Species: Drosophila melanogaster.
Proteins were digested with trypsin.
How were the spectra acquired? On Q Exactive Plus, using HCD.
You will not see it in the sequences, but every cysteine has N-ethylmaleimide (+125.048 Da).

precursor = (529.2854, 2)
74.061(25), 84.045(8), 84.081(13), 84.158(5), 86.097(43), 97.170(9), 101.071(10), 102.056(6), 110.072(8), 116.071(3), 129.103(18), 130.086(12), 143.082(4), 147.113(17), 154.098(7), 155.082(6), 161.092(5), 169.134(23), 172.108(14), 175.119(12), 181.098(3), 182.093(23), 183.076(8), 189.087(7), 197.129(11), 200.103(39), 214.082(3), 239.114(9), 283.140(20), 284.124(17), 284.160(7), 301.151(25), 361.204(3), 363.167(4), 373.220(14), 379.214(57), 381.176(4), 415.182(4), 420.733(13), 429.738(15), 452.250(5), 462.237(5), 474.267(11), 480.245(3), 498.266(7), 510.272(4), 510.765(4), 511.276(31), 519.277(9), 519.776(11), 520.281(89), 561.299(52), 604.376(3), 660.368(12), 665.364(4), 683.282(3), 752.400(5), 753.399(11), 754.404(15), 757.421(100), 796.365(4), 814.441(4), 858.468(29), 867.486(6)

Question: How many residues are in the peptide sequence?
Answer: The peptide is 10 residues long.

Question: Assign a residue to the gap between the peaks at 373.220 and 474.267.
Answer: A gap of 101.047 fits threonine (T), residue mass 101.048.

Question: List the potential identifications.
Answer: QATPVSTPTR
Match probability: 0.99

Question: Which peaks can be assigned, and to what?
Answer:
74.061  immonium T
84.045  immonium Q-NH3
101.071  a1
161.092  int(ST-CO)
169.134  int(PV-CO)
172.108  a2
175.119  y1
182.093  b2-H2O
183.076  b2-NH3
189.087  int(ST)
197.129  int(PV)
200.103  b2
283.140  b3-H2O
284.124  b3-NH3
284.160  int(PVS)
301.151  b3
373.220  y3
379.214  y7++
381.176  b4-NH3
420.733  y8-H2O++
429.738  y8++
474.267  y4
480.245  b5-NH3
520.281  p-H2O++
561.299  y5
660.368  y6
757.421  y7
858.468  y8

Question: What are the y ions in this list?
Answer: y1, y3, y4, y5, y6, y7 and y8.

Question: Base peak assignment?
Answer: Assignment for m/z 757.421: y7, i.e. the last 7 residues (PVSTPTR), charge 1+.